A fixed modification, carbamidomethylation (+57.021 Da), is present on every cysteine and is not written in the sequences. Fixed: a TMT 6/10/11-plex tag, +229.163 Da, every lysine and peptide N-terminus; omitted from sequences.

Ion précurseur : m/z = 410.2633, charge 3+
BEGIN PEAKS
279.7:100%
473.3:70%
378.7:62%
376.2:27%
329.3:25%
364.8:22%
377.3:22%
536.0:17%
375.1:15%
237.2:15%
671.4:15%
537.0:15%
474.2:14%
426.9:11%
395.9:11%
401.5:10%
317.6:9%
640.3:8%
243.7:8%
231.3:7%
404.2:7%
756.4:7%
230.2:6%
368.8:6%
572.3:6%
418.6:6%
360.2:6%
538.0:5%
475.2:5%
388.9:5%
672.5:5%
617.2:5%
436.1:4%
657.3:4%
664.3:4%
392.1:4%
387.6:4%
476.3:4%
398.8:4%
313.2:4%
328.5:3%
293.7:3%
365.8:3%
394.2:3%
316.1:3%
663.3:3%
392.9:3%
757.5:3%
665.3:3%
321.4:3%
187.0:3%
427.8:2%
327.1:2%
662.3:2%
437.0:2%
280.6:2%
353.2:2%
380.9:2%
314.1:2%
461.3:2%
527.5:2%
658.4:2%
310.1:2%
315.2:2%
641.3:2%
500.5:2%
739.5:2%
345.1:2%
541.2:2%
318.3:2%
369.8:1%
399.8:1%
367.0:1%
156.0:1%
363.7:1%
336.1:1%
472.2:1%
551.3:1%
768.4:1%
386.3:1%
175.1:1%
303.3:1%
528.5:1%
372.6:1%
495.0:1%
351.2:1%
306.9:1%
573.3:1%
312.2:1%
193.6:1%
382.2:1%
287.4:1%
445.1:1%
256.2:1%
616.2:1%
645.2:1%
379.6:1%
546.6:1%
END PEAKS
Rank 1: RSPSPVK (0.80); else something unlisted (0.20)
Measured neutral mass: 1227.768 Da
Fragment matches:
  237.2 b2^2
  329.3 b4^2
  376.2 y1
  378.7 y5^2
  473.3 b2
  474.2 b2 iso1
  572.3 y3
  573.3 y3 iso1
  640.3 b4-NH3
  641.3 b4-NH3 iso1
  657.3 b4
  658.4 b4 iso1
  756.4 y5
  757.5 y5 iso1

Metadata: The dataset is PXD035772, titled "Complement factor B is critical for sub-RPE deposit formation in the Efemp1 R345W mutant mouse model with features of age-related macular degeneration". The sample under study is from Mus musculus. The study tests whether alternative complement pathway factor B (Cfb) is needed for sub-RPE deposit formation in Efemp1 R345W knock-in mice, a model with features of age-related macular degeneration. Eye proteomes from aged mice of different genotypes were compared by TMT11 multiplexed quantitative proteomics. All runs are fractions of one pooled labelled sample. Proteins were proteolysed with trypsin. Run on Orbitrap Fusion Lumos, fragmented with CID. Fragments were measured at unit resolution, so match them within 0.5 m/z.